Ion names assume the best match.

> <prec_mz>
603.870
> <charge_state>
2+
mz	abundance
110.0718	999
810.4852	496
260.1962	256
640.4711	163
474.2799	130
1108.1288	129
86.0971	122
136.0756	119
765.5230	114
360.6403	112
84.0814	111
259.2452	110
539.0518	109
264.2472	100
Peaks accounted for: y2 260.20, b7 810.49, b8^2 474.28, immonium K-NH3 84.08, immonium L/I 86.10, immonium H 110.07
Top candidate: RLINALEHLK, probability 0.60
Neutral mass: 1205.725 Da

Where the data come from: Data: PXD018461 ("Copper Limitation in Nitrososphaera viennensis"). Sampled organism(s): Nitrososphaera viennensis EN76. Recorded for this sample: strain: EN76; material: cells; treatment: copper limitation (TETA chelator); time: 13 days; extract: TRIzol protein extract. The peptides come from proteins digested with trypsin. Instrument of acquisition: Q Exactive Plus. Processing: isotope clusters collapsed and converted to charge 1; other peaks left as measured.